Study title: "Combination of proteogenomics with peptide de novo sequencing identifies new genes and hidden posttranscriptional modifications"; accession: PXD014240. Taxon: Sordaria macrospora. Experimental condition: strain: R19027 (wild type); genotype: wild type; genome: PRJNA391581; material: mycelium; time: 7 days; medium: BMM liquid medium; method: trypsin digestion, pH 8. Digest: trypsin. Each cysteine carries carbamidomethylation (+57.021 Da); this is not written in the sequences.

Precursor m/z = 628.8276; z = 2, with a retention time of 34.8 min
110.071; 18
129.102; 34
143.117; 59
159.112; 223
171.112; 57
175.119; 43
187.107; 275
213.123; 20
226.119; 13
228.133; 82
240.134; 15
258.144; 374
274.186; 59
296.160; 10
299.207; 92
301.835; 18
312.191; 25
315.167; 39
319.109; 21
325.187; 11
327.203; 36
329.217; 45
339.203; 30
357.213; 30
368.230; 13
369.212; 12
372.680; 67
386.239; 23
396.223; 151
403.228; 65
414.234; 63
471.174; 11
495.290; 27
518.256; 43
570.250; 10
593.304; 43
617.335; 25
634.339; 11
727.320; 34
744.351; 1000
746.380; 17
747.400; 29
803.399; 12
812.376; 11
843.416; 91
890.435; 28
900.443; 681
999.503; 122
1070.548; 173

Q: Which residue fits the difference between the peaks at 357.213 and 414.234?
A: The residue matching the gap of 57.021 is glycine (G), residue mass 57.021.

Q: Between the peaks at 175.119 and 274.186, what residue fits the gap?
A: Between the peaks lies a gap of 99.067, matching valine (V), for which the residue mass is 99.068.

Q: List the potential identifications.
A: SVAVGVPEDEVR (confident)

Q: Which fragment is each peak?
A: VA-CO internal = 143.117, a2 = 159.112, VA internal = 171.112, y1 = 175.119, b2 = 187.107, AVG internal = 228.133, b3-H2O = 240.134, b3 = 258.144, y2 = 274.186, VAVG internal = 327.203, a4 = 329.217, b4-H2O = 339.203, b4 = 357.213, y6 2+ = 372.680, a5 = 386.239, b5-H2O = 396.223, y3 = 403.228, b5 = 414.234, PEDE internal = 471.174, b6-H2O = 495.290, y4 = 518.256, y6-NH3 = 727.320, y6 = 744.351, y7 = 843.416, y8 = 900.443, y9 = 999.503, y10 = 1070.548

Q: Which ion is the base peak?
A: The peak at m/z 744.351 belongs to y6, i.e. the last 6 residues (PEDEVR), charge 1+.

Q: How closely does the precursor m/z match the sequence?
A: The computed m/z is 628.8277; the error is therefore -0.1 ppm.

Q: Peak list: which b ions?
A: b2, b3, b4 and b5.

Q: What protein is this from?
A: Uncharacterized protein (SMACR_00704, A0A8S8ZYA0), residues 400 to 411.